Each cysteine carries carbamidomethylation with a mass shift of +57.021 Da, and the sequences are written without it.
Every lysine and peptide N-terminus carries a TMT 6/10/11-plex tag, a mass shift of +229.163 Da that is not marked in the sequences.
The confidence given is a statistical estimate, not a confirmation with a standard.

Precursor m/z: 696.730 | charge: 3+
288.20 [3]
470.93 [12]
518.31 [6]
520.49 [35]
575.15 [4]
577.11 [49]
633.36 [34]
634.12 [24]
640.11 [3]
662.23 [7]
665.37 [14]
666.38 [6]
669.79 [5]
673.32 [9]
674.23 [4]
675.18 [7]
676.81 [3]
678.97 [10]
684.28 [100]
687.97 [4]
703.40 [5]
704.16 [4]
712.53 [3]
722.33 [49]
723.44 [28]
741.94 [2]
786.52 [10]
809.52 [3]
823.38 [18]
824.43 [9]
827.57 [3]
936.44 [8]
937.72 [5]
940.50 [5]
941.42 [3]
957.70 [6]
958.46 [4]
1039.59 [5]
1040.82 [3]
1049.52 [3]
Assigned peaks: b11++ 684.28; b9++ 577.11; y6 722.33; b8++ 520.49; b10++ 633.36; y6 iso1 723.44; y7 823.38; y5 665.37; b7++ 470.93; y7 iso1 824.43; b4 673.32; y8 936.44; b16++ 957.70; y4 518.31; y5 iso1 666.38; b8 1039.59; b7 940.50; b12-H2O++ 703.40; b4 iso1 674.23; y9 1049.52; y2 288.20; b12++ 712.53; b7 iso1 941.42; b6 827.57; b6-H2O 809.52
Peptide matches:
* GLCIPGIVLITGFDDIR (high, 99%)
Formula: C92[13C]4H159N22[15N]O26S; Matched intensity: 81%; Bond coverage: 11 of 16; From protein: Lethal(2) giant larvae protein homolog SRO7 (SRO7, Q12038); Location: 770-786; Organism: Saccharomyces cerevisiae; Neutral mass: 2087.168 Da

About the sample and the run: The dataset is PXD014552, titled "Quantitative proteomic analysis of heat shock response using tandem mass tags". Source species: Saccharomyces cerevisiae. Experimental condition: run type: fraction series; method: TMT 2-plex, multinotch SPS-MS3, Orbitrap Fusion; fraction: super-fraction 5. The fragment scans are low resolution (about ±0.5 m/z).